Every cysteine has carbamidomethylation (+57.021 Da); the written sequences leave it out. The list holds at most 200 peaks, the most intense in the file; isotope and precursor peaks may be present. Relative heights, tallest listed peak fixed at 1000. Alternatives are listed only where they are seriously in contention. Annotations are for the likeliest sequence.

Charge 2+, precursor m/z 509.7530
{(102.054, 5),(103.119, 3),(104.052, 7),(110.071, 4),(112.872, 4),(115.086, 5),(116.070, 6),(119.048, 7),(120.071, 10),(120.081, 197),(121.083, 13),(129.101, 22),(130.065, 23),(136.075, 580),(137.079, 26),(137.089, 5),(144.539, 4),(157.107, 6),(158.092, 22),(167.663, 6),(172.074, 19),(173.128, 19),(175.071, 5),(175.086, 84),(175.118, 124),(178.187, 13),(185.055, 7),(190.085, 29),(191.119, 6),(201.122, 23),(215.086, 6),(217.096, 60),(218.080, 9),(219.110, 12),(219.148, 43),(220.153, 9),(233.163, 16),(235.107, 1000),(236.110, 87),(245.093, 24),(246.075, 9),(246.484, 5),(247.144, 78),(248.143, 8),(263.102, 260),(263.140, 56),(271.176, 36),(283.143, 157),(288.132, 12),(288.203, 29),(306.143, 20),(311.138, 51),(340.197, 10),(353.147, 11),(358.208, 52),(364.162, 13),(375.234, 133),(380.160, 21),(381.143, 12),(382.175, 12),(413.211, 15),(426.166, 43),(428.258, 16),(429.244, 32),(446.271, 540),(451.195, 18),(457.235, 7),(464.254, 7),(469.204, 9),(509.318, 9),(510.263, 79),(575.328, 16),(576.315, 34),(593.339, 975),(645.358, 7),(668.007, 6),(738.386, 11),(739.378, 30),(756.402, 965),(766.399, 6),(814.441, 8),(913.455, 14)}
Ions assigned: 175.118 (y1), 288.203 (y2), 375.234 (y3), 446.271 (y4), 593.339 (y5), 756.402 (y6), 263.102 (b2), 426.166 (b3), 157.107 (y1-H2O), 158.092 (y1-NH3), 271.176 (y2-NH3), 358.208 (y3-NH3), 428.258 (y4-H2O), 429.244 (y4-NH3), 575.328 (y5-H2O), 576.315 (y5-NH3), 738.386 (y6-H2O), 739.378 (y6-NH3), 245.093 (b2-H2O), 235.107 (a2), 173.128 (SI-CO internal), 191.119 (FA-CO internal), 201.122 (SI internal), 219.110 (FA internal), 283.143 (FY-CO internal), 288.132 (FAS-H2O internal), 306.143 (FAS internal), 311.138 (FY internal), 382.175 (YFA internal), 469.204 (YFAS internal), 120.081 (imm. F), 136.075 (imm. Y), 121.083 (imm. F 13C), 137.079 (imm. Y 13C), 236.110 (a2 13C)
Top hit: DFYFASIR (confidence 99%)
PTMs: none | Formula: C49H67N11O13 | Error: -0.5 ppm | Explained intensity: 87% | Cleavages seen: 6 of 7 | Observed mass: 1017.491 Da | Residues the ladder does not order: D1-F2

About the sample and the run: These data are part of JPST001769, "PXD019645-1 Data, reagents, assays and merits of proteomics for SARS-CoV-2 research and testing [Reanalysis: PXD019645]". The digest was prepared with trypsin. The mass spectrometer was Orbitrap Fusion Lumos.